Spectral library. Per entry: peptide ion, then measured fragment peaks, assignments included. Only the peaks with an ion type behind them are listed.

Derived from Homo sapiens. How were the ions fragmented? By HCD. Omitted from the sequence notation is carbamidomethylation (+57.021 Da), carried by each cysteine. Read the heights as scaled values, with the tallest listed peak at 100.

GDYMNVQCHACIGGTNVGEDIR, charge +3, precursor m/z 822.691
<pre>
175.118, 18.3 [y1]
229.117, 10.2 [internal DI]
288.202, 100.0 [y2]
336.118, 56.7 [b3]
369.134, 8.2 [internal CHA]
564.174, 15.7 [b5-NH3]
589.293, 60.2 [y5]
663.239, 12.3 [b6-NH3]
680.270, 8.4 [b6]
688.360, 17.4 [y6]
749.854, 13.7 [y14²⁺]
802.403, 25.2 [y7]
829.871, 13.8 [y15²⁺]
884.895, 16.6 [y16-H2O²⁺]
885.390, 32.4 [y16-NH3²⁺]
893.896, 16.8 [y16²⁺]
903.453, 10.9 [y8]
943.431, 22.1 [y17²⁺]
960.474, 27.2 [y9]
991.945, 15.9 [y18-NH3²⁺]
1000.459, 41.9 [y18²⁺]
1000.956, 57.7 [y18²⁺+i]
1017.493, 87.7 [y10]
1065.980, 16.5 [y19²⁺]
1130.574, 24.2 [y11]
1290.609, 23.7 [y12]
1361.645, 21.1 [y13]
1498.695, 9.1 [y14]
</pre>
Assignment confidence: very strong

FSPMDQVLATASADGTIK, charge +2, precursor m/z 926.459
<pre>
147.112, 6.1 [y1]
201.105, 6.3 [internal PM-CO]
207.112, 7.9 [a2]
229.099, 12.0 [internal PM]
235.107, 6.8 [b2]
344.128, 60.3 [internal PMD]
418.265, 35.8 [y4]
472.187, 13.1 [internal PMDQ]
571.253, 35.1 [internal PMDQV]
809.408, 28.0 [y16²⁺]
809.905, 38.2 [y16²⁺+i]
863.448, 40.5 [y9]
934.480, 95.5 [y10]
1047.563, 100.0 [y11]
1146.625, 27.5 [y12]
1389.717, 26.9 [y14]
</pre>
Assignment confidence: very strong

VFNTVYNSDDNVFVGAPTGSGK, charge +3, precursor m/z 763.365
<pre>
219.149, 27.1 [a2]
247.143, 17.5 [b2]
348.186, 7.5 [y4]
361.186, 3.8 [b3]
444.223, 14.9 [b4-H2O]
462.232, 6.7 [b4]
528.280, 9.2 [y6-H2O]
543.290, 14.5 [b5-H2O]
546.288, 68.3 [y6]
561.301, 8.5 [b5]
617.326, 13.5 [y7]
674.344, 100.0 [y8]
706.349, 6.0 [b6-H2O]
773.414, 44.1 [y9]
920.480, 56.7 [y10]
1269.541, 11.9 [b11]
1351.586, 3.8 [b12-NH3]
1368.609, 8.2 [b12]
</pre>
Assignment confidence: very strong

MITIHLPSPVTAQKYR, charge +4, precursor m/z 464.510
<pre>
101.071, 15.4 [imm Q]
104.053, 77.0 [imm M]
110.071, 64.4 [imm H]
136.075, 33.7 [imm Y]
157.096, 26.1 [internal PS-CO]
169.133, 27.4 [internal PV-CO]
175.118, 18.8 [y1]
185.091, 22.3 [internal PS]
197.127, 14.6 [internal PV]
217.136, 100.0 [a2]
223.155, 26.6 [internal IH-CO]
251.149, 42.8 [internal IH]
352.196, 31.9 [internal TIH]
466.276, 25.9 [y3]
481.768, 73.5 [y8²⁺]
525.288, 18.0 [y9²⁺]
573.815, 40.5 [y10²⁺]
594.328, 17.7 [y4]
665.373, 27.2 [y5]
766.419, 66.7 [y6]
962.541, 21.0 [y8]
1146.611, 14.3 [y10]
</pre>
Assignment confidence: very strong

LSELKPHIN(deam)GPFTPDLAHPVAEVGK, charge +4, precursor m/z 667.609
<pre>
201.123, 38.8 [b2]
204.134, 16.0 [y2]
213.086, 21.4 [internal PD]
235.119, 28.1 [internal PH]
245.128, 11.8 [internal PF]
303.203, 23.0 [y3]
312.155, 20.9 [b3-H2O]
330.165, 17.0 [b3]
397.208, 15.8 [internal PDLA]
418.730, 19.2 [y8²⁺]
463.229, 15.8 [internal PHIN(deam)]
517.286, 19.0 [b9²⁺]
534.264, 11.8 [internal PDLAH]
616.834, 32.2 [y12²⁺]
663.349, 15.6 [precursor-NH3⁴⁺]
699.403, 100.0 [y7]
699.693, 12.6 [y20³⁺]
789.414, 16.0 [y15²⁺]
805.459, 25.7 [b7]
817.935, 17.1 [y16²⁺]
818.435, 21.4 [y16²⁺+i]
824.424, 14.6 [b15²⁺]
836.462, 21.7 [y8]
852.106, 17.2 [y24³⁺]
1232.660, 40.8 [y12]
</pre>
Assignment confidence: very strong

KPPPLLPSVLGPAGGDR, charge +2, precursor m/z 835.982
<pre>
175.118, 24.7 [y1]
185.165, 30.3 [internal VL-CO]
195.112, 17.2 [internal PP]
208.144, 15.6 [b2-H2O]
211.144, 14.0 [internal PL]
213.159, 17.9 [internal VL]
226.154, 22.7 [b2]
305.197, 12.8 [b3-H2O]
308.197, 13.5 [internal PPL]
421.280, 16.0 [internal PPLL]
518.333, 17.8 [internal PPPLL]
572.276, 14.1 [y6]
629.300, 10.6 [y7]
646.427, 14.3 [b6]
674.886, 8.9 [y14²⁺]
723.408, 100.0 [y15²⁺]
771.935, 67.3 [y16²⁺]
826.982, 8.6 [precursor-H2O²⁺]
827.481, 17.1 [precursor-H2O²⁺+i]
1025.535, 82.3 [y11]
1138.623, 12.3 [y12]
1348.756, 30.9 [y14]
1445.807, 55.7 [y15]
</pre>
Assignment confidence: very strong